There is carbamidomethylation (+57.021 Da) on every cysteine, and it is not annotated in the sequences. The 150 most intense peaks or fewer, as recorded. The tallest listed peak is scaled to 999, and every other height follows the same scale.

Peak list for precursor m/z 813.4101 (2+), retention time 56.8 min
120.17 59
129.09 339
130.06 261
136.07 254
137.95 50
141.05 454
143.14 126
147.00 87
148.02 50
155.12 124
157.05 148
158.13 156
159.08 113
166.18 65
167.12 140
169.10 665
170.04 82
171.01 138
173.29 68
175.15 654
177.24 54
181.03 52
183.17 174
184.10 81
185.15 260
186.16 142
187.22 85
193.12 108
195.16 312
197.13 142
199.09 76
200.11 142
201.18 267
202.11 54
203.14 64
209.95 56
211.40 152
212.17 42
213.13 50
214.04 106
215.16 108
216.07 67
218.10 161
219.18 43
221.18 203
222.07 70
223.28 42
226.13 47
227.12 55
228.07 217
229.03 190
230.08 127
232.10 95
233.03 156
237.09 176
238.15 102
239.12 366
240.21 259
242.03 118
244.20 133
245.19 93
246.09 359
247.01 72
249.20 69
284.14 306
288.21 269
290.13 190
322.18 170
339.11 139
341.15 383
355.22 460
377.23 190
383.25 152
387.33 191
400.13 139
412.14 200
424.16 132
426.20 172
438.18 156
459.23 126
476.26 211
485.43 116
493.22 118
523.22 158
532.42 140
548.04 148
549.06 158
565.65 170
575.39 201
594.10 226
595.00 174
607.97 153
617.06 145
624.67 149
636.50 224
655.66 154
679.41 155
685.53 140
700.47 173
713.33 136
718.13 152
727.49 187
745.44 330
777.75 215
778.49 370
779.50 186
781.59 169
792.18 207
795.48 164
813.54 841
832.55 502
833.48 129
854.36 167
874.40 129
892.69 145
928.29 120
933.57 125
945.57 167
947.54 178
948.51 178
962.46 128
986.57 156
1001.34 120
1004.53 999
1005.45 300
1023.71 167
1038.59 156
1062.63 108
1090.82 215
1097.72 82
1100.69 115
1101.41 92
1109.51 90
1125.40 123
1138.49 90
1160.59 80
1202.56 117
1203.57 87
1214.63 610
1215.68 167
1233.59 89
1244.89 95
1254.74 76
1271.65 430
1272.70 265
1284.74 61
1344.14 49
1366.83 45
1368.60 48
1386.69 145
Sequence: APADGPIGDSGLVVSDR (prob. 99%)
Modified residues: none | Monoisotopic mass: 1624.8057 Da | Error: -0.0 ppm | Matched intensity: 33% | Cleavages seen: 13 of 16 | Observed mass: 1624.806 Da
Labelled peaks:
- 175.15: y1 +R
- 290.13: y2 +D
- 377.23: y3 +S
- 476.26: y4 +V
- 575.39: y5 +V
- 745.44: y7 +GL
- 832.55: y8 +S
- 947.54: y9 +D
- 1004.53: y10 +G
- 1214.63: y12 +PI
- 607.97: y12²⁺
- 1271.65: y13 +G
- 636.50: y13²⁺
- 1386.69: y14 +D
- 169.10: b2 +AP
- 240.21: b3 +A
- 355.22: b4 +D
- 412.14: b5 +G
- 679.41: b8 +PIG
- 158.13: y1-NH3
- 459.23: y4-NH3
- 727.49: y7-H2O
- 1254.74: y13-NH3
- 1368.60: y14-H2O
- 141.05: a2
- 833.48: y8 isotope
- 1005.45: y10 isotope
- 1215.68: y12 isotope
- 1272.70: y13 isotope

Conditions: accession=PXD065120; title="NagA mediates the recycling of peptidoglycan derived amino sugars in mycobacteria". The sample comes from Mycolicibacterium smegmatis. Experimental condition: material: whole cells; medium: Middlebrook 7H9; time: mid-exponential phase (OD600 0.8); genotype: wild type. Cleaved with trypsin. Instrument: Orbitrap Fusion. Fragment m/z values are accurate only to about 0.5.